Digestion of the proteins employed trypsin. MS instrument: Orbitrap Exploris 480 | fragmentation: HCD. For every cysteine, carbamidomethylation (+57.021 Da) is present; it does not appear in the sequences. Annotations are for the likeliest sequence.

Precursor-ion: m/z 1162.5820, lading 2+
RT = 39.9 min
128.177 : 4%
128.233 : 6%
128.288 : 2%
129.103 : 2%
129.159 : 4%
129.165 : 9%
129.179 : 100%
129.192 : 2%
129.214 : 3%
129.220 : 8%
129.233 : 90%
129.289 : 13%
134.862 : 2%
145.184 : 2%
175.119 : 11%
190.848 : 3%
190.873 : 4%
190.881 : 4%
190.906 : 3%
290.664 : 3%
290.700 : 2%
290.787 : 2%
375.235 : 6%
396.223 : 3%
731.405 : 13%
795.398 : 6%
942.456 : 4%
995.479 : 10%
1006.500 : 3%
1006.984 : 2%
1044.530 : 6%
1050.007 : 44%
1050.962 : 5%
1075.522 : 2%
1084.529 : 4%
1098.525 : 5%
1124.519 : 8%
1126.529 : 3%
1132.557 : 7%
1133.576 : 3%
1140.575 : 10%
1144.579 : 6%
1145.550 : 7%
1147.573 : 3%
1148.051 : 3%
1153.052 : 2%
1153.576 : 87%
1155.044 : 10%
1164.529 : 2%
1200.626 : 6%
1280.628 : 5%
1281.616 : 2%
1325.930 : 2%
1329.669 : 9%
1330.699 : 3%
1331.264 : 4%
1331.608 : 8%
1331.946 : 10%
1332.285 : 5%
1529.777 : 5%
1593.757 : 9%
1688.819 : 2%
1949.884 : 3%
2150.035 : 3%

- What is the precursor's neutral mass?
  Taking the proton mass 1.00728 off the m/z and then multiplying by 2 gives 2323.149 Da.

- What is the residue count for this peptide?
  21 residues in total.

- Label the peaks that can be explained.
  175.119  y1
375.235  y3
731.405  y7
795.398  b7
942.456  y17(2+)
995.479  b9
1006.500  y18(2+)
1044.530  y10
1050.007  y19(2+)
1075.522  b20(2+)
1098.525  y20(2+)
1124.519  b10
1153.576  prec-H2O(2+)
1200.626  y11
1280.628  b11
1329.669  y12
1529.777  y14
1593.757  b14
2150.035  b20

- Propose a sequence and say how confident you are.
  - KPSQPQEAEERPSEGIGETVR (99%)

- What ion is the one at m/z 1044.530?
  That's y10 at m/z 1044.530, in other words the last 10 residues (PSEGIGETVR), charge 1+.

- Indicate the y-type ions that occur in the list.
  y1, y3, y7, y10, y11, y12, y14, y17, y18, y19 and y20.

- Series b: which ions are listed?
  b7, b9, b10, b11, b14 and b20.